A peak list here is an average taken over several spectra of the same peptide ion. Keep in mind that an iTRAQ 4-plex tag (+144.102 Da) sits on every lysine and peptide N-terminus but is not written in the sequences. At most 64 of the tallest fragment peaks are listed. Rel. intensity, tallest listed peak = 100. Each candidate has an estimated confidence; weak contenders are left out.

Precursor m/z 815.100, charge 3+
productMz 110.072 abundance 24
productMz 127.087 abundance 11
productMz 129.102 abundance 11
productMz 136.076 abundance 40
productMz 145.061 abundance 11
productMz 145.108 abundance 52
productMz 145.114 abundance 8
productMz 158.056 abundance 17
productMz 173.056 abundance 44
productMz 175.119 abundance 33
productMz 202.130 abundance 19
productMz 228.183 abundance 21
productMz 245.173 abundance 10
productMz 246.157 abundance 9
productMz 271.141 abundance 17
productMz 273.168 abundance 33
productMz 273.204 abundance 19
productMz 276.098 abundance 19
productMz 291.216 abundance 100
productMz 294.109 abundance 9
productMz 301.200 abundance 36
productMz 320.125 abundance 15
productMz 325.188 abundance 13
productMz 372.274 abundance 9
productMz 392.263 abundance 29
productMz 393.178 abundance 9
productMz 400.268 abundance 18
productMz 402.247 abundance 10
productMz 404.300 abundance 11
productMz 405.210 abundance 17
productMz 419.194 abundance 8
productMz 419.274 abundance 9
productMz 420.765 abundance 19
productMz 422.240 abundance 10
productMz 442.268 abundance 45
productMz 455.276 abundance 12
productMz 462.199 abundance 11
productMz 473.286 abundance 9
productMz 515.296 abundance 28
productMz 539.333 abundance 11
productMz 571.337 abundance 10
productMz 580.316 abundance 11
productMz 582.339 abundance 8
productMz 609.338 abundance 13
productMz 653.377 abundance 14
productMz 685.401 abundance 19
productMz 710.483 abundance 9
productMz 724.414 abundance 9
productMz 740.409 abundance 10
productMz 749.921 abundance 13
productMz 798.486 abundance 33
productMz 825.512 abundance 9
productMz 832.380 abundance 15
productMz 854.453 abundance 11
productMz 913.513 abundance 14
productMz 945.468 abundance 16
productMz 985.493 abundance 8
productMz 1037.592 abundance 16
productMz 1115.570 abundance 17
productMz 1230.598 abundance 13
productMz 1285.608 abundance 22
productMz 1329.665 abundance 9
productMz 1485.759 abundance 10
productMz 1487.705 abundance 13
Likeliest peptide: QLSVEEDKIQMNSNFTK
Reliability: very high
Other possibilities: none
Modified residues: only the fixed ones | Formula: C97[13C]9H175N26[15N]3O34S | Intensity explained: 31% | Cleavages seen: 11 of 16
Annotation: intact tag = 145.108, a1 = 245.173, b1 = 273.168, y1-H2O = 273.204, y1 = 291.216, y2 = 392.263, b3-H2O = 455.276, b3 = 473.286, y3 = 539.333, b8^2 = 609.338, y4 = 653.377, y5 = 740.409, y10^2 = 749.921, y6 = 854.453, b7 = 945.468, y7 = 985.493

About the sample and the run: The sample was sourced from Plasmodium falciparum. The experiment used HCD for fragmentation.